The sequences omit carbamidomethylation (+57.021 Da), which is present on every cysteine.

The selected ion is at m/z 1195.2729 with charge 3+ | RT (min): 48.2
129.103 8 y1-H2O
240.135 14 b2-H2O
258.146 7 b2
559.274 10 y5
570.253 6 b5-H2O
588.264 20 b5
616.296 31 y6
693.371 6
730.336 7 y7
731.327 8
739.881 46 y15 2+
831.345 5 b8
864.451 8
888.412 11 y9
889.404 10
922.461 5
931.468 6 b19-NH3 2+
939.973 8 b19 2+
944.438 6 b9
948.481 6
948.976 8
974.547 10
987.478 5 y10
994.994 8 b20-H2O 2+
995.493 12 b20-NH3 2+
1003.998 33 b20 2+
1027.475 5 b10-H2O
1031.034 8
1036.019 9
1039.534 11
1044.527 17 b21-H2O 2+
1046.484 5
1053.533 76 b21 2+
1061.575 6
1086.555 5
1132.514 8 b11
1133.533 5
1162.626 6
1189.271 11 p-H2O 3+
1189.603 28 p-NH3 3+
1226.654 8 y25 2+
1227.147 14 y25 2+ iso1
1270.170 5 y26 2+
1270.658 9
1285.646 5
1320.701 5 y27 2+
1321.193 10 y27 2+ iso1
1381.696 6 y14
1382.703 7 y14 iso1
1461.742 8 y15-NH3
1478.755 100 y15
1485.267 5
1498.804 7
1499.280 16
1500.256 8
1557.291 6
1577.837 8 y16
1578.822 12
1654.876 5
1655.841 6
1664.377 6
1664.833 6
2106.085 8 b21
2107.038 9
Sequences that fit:
- EKSQDGGELTSPALGLASHQVPPSPLVSANGPGEEK | probable
Modified residues: none
Calculated monoisotopic mass: 3582.7802 Da
Share of listed intensity explained: 72%
Bond coverage: 15 of 35
Precursor neutral mass: 3582.797 Da
Residues the ladder does not order: E1-K2, S3-D5, G6-E8, P12-H19, P23-L26, S28-A29, P32-K36

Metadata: The origin of the sample is Homo sapiens. Digested with trypsin. For these spectra the fragmentation method was HCD.